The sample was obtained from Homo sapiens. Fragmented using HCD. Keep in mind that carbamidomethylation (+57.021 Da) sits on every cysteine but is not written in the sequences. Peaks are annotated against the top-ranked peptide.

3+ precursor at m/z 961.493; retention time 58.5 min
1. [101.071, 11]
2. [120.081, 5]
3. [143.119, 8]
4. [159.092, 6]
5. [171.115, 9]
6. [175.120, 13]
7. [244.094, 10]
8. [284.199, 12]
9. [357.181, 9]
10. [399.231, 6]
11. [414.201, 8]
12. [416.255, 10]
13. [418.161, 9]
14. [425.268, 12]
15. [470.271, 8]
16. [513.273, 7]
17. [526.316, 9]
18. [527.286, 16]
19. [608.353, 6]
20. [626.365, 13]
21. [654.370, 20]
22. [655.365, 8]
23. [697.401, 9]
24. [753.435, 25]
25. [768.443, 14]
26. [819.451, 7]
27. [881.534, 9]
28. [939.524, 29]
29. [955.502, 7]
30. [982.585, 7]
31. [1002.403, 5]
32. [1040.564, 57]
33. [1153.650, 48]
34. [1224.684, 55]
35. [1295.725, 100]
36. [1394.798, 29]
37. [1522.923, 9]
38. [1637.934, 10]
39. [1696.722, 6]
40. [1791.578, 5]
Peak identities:
  175.12 y1 +R
  425.27 y3 +HI
  526.32 y4 +T
  654.37 y5 +Q
  753.44 y6 +V
  939.52 y7 +W
  1040.56 y8 +T
  1153.65 y9 +L
  1224.68 y10 +A
  1295.73 y11 +A
  1394.80 y12 +V
  819.45 y14^2+ +DQ
  418.16 b5
  143.12 internal GL-28
  171.12 internal GL
  244.09 internal DQ
  284.20 internal GLL
  357.18 internal LDQ
  414.20 internal DQVA
  101.07 immonium Q
  159.09 immonium W
Top candidate: SGSGEVSGNWGLLDQVAALTWVQTHIR picked at isotope +1 (good, 85%)
Calculated monoisotopic mass: 2880.4519 Da; Backbone bonds with an ion: 13 of 26; Organism: Homo sapiens